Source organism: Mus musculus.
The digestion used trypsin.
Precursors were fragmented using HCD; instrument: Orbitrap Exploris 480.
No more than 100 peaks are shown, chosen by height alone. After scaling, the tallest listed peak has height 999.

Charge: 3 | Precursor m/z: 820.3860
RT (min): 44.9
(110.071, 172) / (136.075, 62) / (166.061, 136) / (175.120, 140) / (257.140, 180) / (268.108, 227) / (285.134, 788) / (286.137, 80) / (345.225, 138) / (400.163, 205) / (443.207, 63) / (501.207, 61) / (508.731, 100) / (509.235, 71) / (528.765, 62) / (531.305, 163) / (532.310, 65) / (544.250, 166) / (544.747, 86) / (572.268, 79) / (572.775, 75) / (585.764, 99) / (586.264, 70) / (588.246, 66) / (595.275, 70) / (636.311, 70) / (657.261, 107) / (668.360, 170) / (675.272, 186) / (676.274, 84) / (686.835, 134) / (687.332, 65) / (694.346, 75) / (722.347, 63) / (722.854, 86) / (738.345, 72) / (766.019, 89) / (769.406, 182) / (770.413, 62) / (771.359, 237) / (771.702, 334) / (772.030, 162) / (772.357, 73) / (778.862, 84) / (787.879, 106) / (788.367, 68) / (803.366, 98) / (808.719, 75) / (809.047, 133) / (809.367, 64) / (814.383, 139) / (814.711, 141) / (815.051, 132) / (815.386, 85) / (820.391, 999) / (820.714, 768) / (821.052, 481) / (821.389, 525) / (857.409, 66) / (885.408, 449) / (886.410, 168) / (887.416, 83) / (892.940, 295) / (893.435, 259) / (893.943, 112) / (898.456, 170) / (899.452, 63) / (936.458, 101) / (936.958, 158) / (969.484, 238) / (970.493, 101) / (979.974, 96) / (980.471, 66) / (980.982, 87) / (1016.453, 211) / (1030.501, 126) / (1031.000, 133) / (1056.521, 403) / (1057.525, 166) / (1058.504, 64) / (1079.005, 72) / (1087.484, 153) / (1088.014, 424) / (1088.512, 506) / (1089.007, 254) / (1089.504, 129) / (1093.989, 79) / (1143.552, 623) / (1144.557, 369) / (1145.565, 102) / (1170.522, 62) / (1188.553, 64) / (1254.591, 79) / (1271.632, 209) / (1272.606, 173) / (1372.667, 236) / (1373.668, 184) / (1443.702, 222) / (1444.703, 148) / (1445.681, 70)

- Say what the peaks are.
  110.071 imm H, 175.120 y1, 257.140 a2, 285.134 b2, 286.137 b2 13C, 345.225 y3, 400.163 b3, 443.207 b8²⁺, 501.207 b4, 508.731 b9²⁺, 509.235 b9²⁺ 13C, 528.765 y9²⁺, 531.305 y4, 532.310 y4 13C, 544.250 b10²⁺, 544.747 b10²⁺ 13C, 585.764 b11-H2O²⁺, 586.264 b11-H2O²⁺ 13C, 588.246 b5, 636.311 y11²⁺, 657.261 b6-H2O, 668.360 y5, 675.272 b6, 676.274 b6 13C, 686.835 y12²⁺, 687.332 y19³⁺, 722.347 y13²⁺, 722.854 y13²⁺ 13C, 769.406 y6, 770.413 y6 13C, 771.359 y21³⁺, 778.862 y14-H2O²⁺, 787.879 y14²⁺, 814.383 precursor-H2O³⁺, 814.711 precursor-H2O³⁺ 13C, 815.051 precursor-H2O³⁺ 13C2, 815.386 precursor-H2O³⁺ 13C3, 820.391 precursor³⁺, 885.408 b8, 886.410 b8 13C, 887.416 b8 13C2, 892.940 y16²⁺, 893.435 y16²⁺ 13C, 893.943 y16²⁺ 13C2, 898.456 y7, 899.452 y7 13C, 936.458 y17²⁺, 936.958 y17²⁺ 13C, 969.484 y8, 970.493 y8 13C, 979.974 y18²⁺, 980.471 y18²⁺ 13C, 1016.453 b9, 1030.501 y19²⁺, 1031.000 y19²⁺ 13C, 1056.521 y9, 1057.525 y9 13C, 1079.005 y20-H2O²⁺, 1087.484 b10, 1088.014 y20²⁺, 1088.512 y20²⁺ 13C, 1089.007 y20²⁺ 13C2, 1089.504 y20²⁺ 13C3, 1143.552 y10, 1144.557 y10 13C, 1145.565 y10 13C2, 1170.522 b11-H2O, 1188.553 b11, 1254.591 y11-NH3, 1271.632 y11, 1372.667 y12, 1373.668 y12 13C, 1443.702 y13, 1444.703 y13 13C

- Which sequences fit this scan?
    FHDTSSPLMATQSSAETHWAVR (very strong, 99%)